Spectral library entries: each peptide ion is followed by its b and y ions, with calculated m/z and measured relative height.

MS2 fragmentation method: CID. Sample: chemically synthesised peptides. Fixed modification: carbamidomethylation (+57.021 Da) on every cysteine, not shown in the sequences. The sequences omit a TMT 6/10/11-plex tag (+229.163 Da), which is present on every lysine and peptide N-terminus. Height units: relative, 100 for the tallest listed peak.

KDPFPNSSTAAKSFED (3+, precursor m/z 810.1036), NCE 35
• 294.218 = 3 = b1^2
• 351.731 = 100 = b2^2
• 400.258 = 3 = b3^2
• 473.792 = 24 = b4^2
• 522.318 = 2 = b5^2
• 549.287 = 1 = y8^2
• 579.340 = 11 = b6^2
• 587.428 = 5 = b1
• 592.803 = 2 = y9^2
• 622.856 = 12 = b7^2
• 666.372 = 9 = b8^2
• 693.341 = 2 = y11^2
• 702.455 = 26 = b2
• 716.895 = 21 = b9^2
• 741.867 = 15 = y12^2
• 752.414 = 16 = b10^2
• 787.933 = 15 = b11^2
• 799.508 = 1 = b3
• 854.446 = 12 = y5
• 863.928 = 3 = y14^2
• 921.441 = 2 = y15^2
• 925.483 = 18 = y6
• 946.576 = 19 = b4
• 966.562 = 3 = b12^2
• 996.520 = 15 = y7
• 1010.078 = 1 = b13^2
• 1083.612 = 2 = b14^2
• 1097.568 = 10 = y8
• 1148.133 = 2 = b15^2
• 1157.672 = 2 = b6
• 1184.600 = 7 = y9
• 1271.632 = 7 = y10
• 1385.675 = 2 = y11
• 1482.727 = 10 = y12
• 1726.849 = 21 = y14

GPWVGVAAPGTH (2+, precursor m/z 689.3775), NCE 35
• 257.124 = 2 = y2
• 314.146 = 2 = y3
• 411.199 = 44 = y4
• 482.236 = 7 = y5
• 553.273 = 3 = y6
• 570.324 = 2 = b3
• 669.392 = 7 = b4
• 709.363 = 2 = y8
• 726.414 = 6 = b5
• 825.482 = 13 = b6
• 896.519 = 28 = b7
• 967.556 = 100 = b8
• 1091.563 = 1 = y11
• 1121.630 = 3 = b10
• 1222.678 = 17 = b11

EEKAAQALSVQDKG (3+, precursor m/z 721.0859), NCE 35
• 359.213 = 4 = b1
• 423.260 = 3 = b3^2
• 431.745 = 3 = y6^2
• 433.297 = 57 = y2
• 458.779 = 10 = b4^2
• 488.255 = 2 = b2
• 494.297 = 15 = b5^2
• 523.806 = 3 = y8^2
• 548.324 = 24 = y3
• 558.327 = 76 = b6^2
• 587.835 = 9 = y9^2
• 593.845 = 69 = b7^2
• 623.354 = 1 = y10^2
• 650.387 = 70 = b8^2
• 658.872 = 10 = y11^2
• 676.383 = 30 = y4
• 693.903 = 49 = b9^2
• 743.438 = 16 = b10^2
• 775.451 = 18 = y5
• 807.467 = 17 = b11^2
• 845.513 = 4 = b3
• 862.483 = 35 = y6
• 864.980 = 100 = b12^2
• 916.550 = 5 = b4
• 975.567 = 18 = y7
• 987.588 = 5 = b5
• 1046.604 = 12 = y8
• 1115.646 = 5 = b6
• 1174.663 = 4 = y9
• 1186.683 = 2 = b7
• 1245.700 = 3 = y10
• 1299.767 = 4 = b8

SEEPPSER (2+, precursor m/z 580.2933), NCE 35
• 175.119 = 16 = y1
• 304.162 = 3 = y2
• 317.202 = 14 = b1
• 391.194 = 3 = y3
• 446.245 = 100 = b2
• 488.246 = 12 = y4
• 575.287 = 50 = b3
• 585.299 = 58 = y5
• 672.340 = 15 = b4
• 714.342 = 21 = y6
• 769.393 = 2 = b5
• 843.384 = 8 = y7
• 856.425 = 12 = b6
• 985.468 = 40 = b7

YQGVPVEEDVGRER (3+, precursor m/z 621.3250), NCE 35
• 230.635 = 7 = y3^2
• 259.146 = 2 = y4^2
• 304.162 = 4 = y2
• 308.680 = 100 = y5^2
• 366.193 = 13 = y6^2
• 393.234 = 11 = b1
• 430.715 = 24 = y7^2
• 460.263 = 13 = y3
• 495.236 = 2 = y8^2
• 517.284 = 7 = y4
• 521.292 = 7 = b2
• 578.314 = 30 = b3
• 593.297 = 13 = y10^2
• 671.341 = 9 = y12^2
• 677.382 = 72 = b4
• 731.379 = 4 = y6
• 735.371 = 4 = y13^2
• 779.907 = 11 = b12^2
• 844.428 = 52 = b13^2
• 860.422 = 2 = y7
• 873.503 = 7 = b6
• 989.465 = 2 = y8
• 1002.546 = 11 = b7
• 1131.588 = 4 = b8
• 1185.586 = 2 = y10
• 1246.615 = 24 = b9

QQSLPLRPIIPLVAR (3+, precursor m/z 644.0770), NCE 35
• 229.658 = 2 = y4^2
• 278.184 = 2 = y5^2
• 358.229 = 6 = b1
• 439.795 = 2 = y8^2
• 458.309 = 2 = y4
• 486.287 = 5 = b2
• 517.845 = 4 = y9^2
• 526.824 = 53 = b7^2
• 555.361 = 18 = y5
• 573.319 = 11 = b3
• 574.387 = 3 = y10^2
• 622.914 = 10 = y11^2
• 631.893 = 5 = b9^2
• 668.445 = 9 = y6
• 679.456 = 4 = y12^2
• 686.403 = 29 = b4
• 688.435 = 30 = b10^2
• 722.972 = 9 = y13^2
• 736.961 = 5 = b11^2
• 781.529 = 2 = y7
• 783.456 = 1 = b5
• 787.001 = 12 = y14^2
• 793.503 = 28 = b12^2
• 843.037 = 26 = b13^2
• 878.582 = 100 = y8
• 896.540 = 6 = b6
• 1375.862 = 1 = b10

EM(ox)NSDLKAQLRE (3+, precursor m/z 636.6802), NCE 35
• 543.845 = 100 = y7^2
• 746.398 = 13 = b9^2
• 822.350 = 33 = b5

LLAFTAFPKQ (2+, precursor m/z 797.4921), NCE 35
• 343.254 = 27 = b1
• 456.338 = 38 = b2
• 504.334 = 4 = y2
• 527.375 = 43 = b3
• 569.827 = 2 = y8^2
• 601.387 = 100 = y3
• 674.444 = 34 = b4
• 724.458 = 53 = b9^2
• 748.456 = 45 = y4
• 775.492 = 42 = b5
• 819.493 = 26 = y5
• 846.529 = 38 = b6
• 920.540 = 39 = y6
• 993.597 = 51 = b7
• 1067.609 = 40 = y7
• 1090.650 = 1 = b8
• 1138.646 = 31 = y8
• 1251.730 = 27 = y9

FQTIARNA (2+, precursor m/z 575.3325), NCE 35
• 204.098 = 2 = y2
• 360.199 = 6 = y3
• 377.239 = 20 = b1
• 431.236 = 10 = y4
• 473.787 = 100 = b6^2
• 505.297 = 18 = b2
• 530.809 = 88 = b7^2
• 544.320 = 18 = y5
• 606.345 = 22 = b3
• 645.368 = 16 = y6
• 719.429 = 43 = b4
• 773.426 = 35 = y7
• 790.466 = 35 = b5

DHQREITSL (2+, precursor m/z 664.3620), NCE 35
• 219.134 = 1 = y2
• 345.197 = 84 = b1
• 383.712 = 14 = b4^2
• 448.233 = 39 = b5^2
• 482.256 = 26 = b2
• 492.267 = 3 = y8^2
• 504.775 = 17 = b6^2
• 555.299 = 13 = b7^2
• 562.308 = 1 = y5
• 598.815 = 27 = b8^2
• 610.315 = 10 = b3
• 718.409 = 9 = y6
• 766.416 = 3 = b4
• 846.468 = 9 = y7
• 895.458 = 3 = b5
• 983.527 = 100 = y8
• 1008.542 = 4 = b6

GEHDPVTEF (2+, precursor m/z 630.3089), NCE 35
• 295.129 = 2 = y2
• 334.664 = 7 = b4^2
• 383.190 = 13 = b5^2
• 396.177 = 8 = y3
• 416.234 = 2 = b2
• 432.724 = 36 = b6^2
• 483.248 = 14 = b7^2
• 547.769 = 100 = b8^2
• 553.293 = 11 = b3
• 592.298 = 27 = y5
• 668.320 = 60 = b4
• 707.325 = 3 = y6
• 765.373 = 2 = b5
• 844.384 = 1 = y7
• 864.441 = 43 = b6
• 965.489 = 8 = b7

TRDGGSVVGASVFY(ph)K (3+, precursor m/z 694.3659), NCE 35
• 244.163 = 2 = b2^2
• 301.677 = 17 = b3^2
• 330.187 = 4 = b4^2
• 331.218 = 2 = b1
• 358.698 = 5 = b5^2
• 376.276 = 50 = y1
• 383.691 = 29 = y3^2
• 402.214 = 8 = b6^2
• 433.225 = 14 = y4^2
• 451.748 = 17 = b7^2
• 476.741 = 5 = y5^2
• 487.319 = 10 = b2
• 501.283 = 36 = b8^2
• 512.259 = 3 = y6^2
• 529.793 = 32 = b9^2
• 540.770 = 6 = y7^2
• 565.312 = 62 = b10^2
• 590.304 = 14 = y8^2
• 602.346 = 19 = b3
• 608.828 = 91 = b11^2
• 619.305 = 49 = y2
• 639.838 = 8 = y9^2
• 658.362 = 97 = b12^2
• 659.367 = 27 = b4
• 683.354 = 27 = y10^2
• 711.865 = 4 = y11^2
• 716.389 = 3 = b5
• 731.896 = 27 = b13^2
• 740.376 = 5 = y12^2
• 766.374 = 100 = y3
• 803.421 = 5 = b6
• 853.411 = 20 = b14^2
• 865.442 = 28 = y4
• 875.940 = 4 = y14^2
• 902.489 = 14 = b7
• 952.474 = 26 = y5
• 1001.558 = 11 = b8
• 1023.511 = 6 = y6
• 1058.579 = 6 = b9
• 1080.533 = 19 = y7
• 1129.616 = 9 = b10
• 1179.601 = 5 = y8
• 1216.648 = 8 = b11
• 1278.670 = 1 = y9
• 1315.717 = 3 = b12
• 1479.745 = 4 = y12

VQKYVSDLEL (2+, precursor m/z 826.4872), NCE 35
• 329.239 = 2 = b1
• 457.297 = 1 = b2
• 489.255 = 4 = y4
• 538.847 = 8 = b5^2
• 582.363 = 4 = b6^2
• 639.877 = 100 = b7^2
• 675.356 = 1 = y6
• 696.419 = 25 = b8^2
• 760.940 = 47 = b9^2
• 814.555 = 2 = b3
• 977.618 = 2 = b4
• 1076.687 = 2 = b5
• 1195.677 = 2 = y8
• 1323.736 = 2 = y9

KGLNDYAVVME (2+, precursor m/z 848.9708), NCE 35
• 279.101 = 1 = y2
• 493.805 = 19 = b5^2
• 575.337 = 10 = b6^2
• 587.428 = 1 = b1
• 610.856 = 50 = b7^2
• 660.390 = 100 = b8^2
• 709.924 = 100 = b9^2
• 711.338 = 2 = y6
• 757.534 = 1 = b3
• 775.444 = 28 = b10^2
• 826.365 = 1 = y7
• 986.604 = 5 = b5
• 1149.667 = 2 = b6
• 1220.704 = 3 = b7
• 1319.772 = 5 = b8
• 1418.841 = 2 = b9